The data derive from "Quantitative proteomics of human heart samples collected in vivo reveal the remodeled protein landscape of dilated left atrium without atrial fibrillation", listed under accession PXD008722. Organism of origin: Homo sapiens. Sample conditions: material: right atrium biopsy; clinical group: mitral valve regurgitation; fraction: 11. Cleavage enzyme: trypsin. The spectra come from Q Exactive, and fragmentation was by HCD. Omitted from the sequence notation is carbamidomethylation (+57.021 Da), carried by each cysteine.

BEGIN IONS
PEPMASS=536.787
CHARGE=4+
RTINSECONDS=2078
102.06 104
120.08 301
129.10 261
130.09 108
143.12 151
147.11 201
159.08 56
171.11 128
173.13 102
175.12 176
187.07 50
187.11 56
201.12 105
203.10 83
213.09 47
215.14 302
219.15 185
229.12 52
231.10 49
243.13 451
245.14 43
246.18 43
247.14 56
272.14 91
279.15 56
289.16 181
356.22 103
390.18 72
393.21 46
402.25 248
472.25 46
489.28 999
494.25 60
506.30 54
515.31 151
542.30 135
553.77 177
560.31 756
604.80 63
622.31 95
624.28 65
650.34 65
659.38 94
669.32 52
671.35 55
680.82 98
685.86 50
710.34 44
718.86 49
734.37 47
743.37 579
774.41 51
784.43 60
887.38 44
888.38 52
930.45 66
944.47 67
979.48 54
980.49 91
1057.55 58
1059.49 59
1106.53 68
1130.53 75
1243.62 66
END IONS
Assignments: y4 = 489.28 | y5 = 560.31 | b14^2 = 743.37 | b2 = 243.13 | a2 = 215.14 | y3 = 402.25 | y2 = 289.16 | y1 = 175.12 | internal VA-CO = 143.12 | y5-H2O = 542.30 | internal VA = 171.11 | internal SL = 201.12 | immonium E = 102.06 | b3 = 356.22 | internal SL-CO = 173.13 | y6 = 659.38 | y2-NH3 = 272.14 | b12^2 = 650.34 | internal AS = 159.08 | y7 = 774.41 | internal DA = 187.07 | b13^2 = 685.86 | b14-H2O^2 = 734.37 | y4-NH3 = 472.25 | y4^2 = 245.14
Plausible peptides:
* LELAEKKATDAEADVASLNR, probability 99%
PTMs: none
Molecular formula: C90H154N26O34
Theoretical neutral mass: 2143.1121 Da
Share of listed intensity explained: 61%
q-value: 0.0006
Source protein: Tropomyosin alpha-1 chain (TPM1, P09493)
Protein positions: 71-90
Taxon: Homo sapiens
Order not fixed by the main ion series: L1-E2, A4-E12